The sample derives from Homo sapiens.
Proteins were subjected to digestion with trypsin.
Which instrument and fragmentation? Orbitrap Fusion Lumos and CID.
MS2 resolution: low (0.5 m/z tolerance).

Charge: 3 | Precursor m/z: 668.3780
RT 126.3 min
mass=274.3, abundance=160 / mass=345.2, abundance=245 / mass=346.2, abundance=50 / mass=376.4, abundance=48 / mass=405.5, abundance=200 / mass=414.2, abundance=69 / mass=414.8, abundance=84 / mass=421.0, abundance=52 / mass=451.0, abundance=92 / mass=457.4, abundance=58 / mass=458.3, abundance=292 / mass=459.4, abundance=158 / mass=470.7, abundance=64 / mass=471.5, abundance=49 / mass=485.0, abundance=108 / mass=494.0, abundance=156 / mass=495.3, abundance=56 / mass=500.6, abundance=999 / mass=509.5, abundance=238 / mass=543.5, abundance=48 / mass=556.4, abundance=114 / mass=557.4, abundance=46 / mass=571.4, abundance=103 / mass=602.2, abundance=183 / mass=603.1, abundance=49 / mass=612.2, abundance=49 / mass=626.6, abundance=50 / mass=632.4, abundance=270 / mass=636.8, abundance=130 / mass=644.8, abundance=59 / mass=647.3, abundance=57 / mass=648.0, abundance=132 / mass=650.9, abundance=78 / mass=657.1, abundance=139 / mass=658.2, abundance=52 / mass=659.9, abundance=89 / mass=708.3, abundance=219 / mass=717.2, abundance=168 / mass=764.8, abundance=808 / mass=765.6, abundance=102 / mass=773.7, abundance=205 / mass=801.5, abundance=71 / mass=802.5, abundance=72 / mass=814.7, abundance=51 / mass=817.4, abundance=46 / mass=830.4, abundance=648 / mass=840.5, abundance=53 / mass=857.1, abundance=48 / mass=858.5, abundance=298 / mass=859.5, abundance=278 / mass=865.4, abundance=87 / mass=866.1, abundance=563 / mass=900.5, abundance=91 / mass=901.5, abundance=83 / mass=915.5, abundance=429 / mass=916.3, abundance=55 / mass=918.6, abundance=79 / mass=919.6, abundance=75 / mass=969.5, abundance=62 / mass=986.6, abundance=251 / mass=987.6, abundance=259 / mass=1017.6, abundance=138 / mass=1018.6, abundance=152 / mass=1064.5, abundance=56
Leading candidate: (+229.16)-QVVTC(+57.02)TVQGETLLAVR - secure
Modified residues: a TMT 6/10/11-plex tag on the N-terminus and carbamidomethylation on C5
Molecular formula: C83[13C]4H152N23[15N]O27S
Precursor mass error: +1.9 ppm
Matched intensity: 34%
Bonds covered: 11 of 15
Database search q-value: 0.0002
From protein: Isoform 2 of TATA box-binding protein-associated factor RNA polymerase I subunit C (TAF1C, Q15572-2)
Protein's organism: Homo sapiens
Peak labels: y2+ = 274.3, y3+ = 345.2, y4+ = 458.3, y5+ = 571.4, y7+ = 801.5, y8+ = 858.5, y9+ = 986.6, y9++ = 494.0, y10++ = 543.5, b2+ = 457.4, b3+ = 556.4, b5+ = 817.4, b6+ = 918.6, b7+ = 1017.6, b9++ = 602.2, b11++ = 717.2, b13++ = 830.4, b14++ = 865.4, y8-H2O+ = 840.5, b6-H2O+ = 900.5, b12++ or y14++ = 773.7, b3+ 13C = 557.4